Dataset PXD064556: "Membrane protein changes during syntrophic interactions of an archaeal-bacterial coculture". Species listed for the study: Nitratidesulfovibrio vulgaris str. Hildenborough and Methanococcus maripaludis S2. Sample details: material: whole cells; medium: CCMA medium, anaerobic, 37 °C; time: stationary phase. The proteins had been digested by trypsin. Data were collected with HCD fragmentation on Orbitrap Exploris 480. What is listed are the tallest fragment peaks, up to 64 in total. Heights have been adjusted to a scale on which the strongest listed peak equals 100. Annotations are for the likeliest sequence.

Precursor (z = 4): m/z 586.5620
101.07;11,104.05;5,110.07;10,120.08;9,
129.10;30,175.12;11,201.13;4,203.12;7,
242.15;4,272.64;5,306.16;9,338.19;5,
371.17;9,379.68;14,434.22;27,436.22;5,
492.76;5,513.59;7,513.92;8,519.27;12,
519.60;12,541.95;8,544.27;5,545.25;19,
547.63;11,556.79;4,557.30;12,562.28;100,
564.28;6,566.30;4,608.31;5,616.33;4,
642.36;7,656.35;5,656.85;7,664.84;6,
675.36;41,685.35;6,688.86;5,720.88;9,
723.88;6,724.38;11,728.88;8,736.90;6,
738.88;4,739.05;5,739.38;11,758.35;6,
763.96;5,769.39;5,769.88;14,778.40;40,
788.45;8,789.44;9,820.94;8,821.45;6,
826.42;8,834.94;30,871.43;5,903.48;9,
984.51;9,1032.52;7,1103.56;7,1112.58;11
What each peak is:
- y1 +R, 175.12
- y2 +M, 306.16
- y3 +Q, 434.22
- y4 +Q, 562.28
- y5 +I, 675.36
- y5(2+), 338.19
- y6 +I, 788.45
- y7 +D, 903.48
- y8 +E, 1032.52
- y9 +A, 1103.56
- y10(2+) +K, 616.33
- y12(2+) +LQ, 736.90
- y18(3+), 739.05
- b6, 758.35
- b6(2+), 379.68
- b7 +L, 871.43
- b7(2+), 436.22
- b8 +L, 984.51
- b8(2+), 492.76
- b9 +Q, 1112.58
- b9(2+), 556.79
- b11(2+) +KA, 656.35
- b12(2+) +E, 720.88
- b13(2+) +D, 778.40
- b13(3+), 519.27
- b14(2+) +I, 834.94
- y4-H2O, 544.27
- y4-NH3, 545.25
- b6-NH3(2+), 371.17
- b13-H2O(2+), 769.39
- b13-NH3(2+), 769.88
- b14-NH3(2+), 826.42
- int(LQ), 242.15
- imm. Q, 101.07
- imm. M, 104.05
- imm. H, 110.07
- imm. F, 120.08
- b13(3+) 13C, 519.60
- b11(2+) 13C, 656.85
- y18(3+) 13C, 739.38
Best candidate: KFTEHDLLQKAEDIIQQMR, 99%
Modified residues: none
Molecular formula: C102H167N29O32S
Calculated monoisotopic mass: 2342.2053 Da
Explained intensity: 73%
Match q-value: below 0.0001
Source protein: Damage-control phosphatase ARMT1-like metal-binding domain-containing protein (DVU_1887, Q72AV3)
Protein's organism: Nitratidesulfovibrio vulgaris
Observed mass: 2342.219 Da
Residues whose order the peaks leave open: F2-D6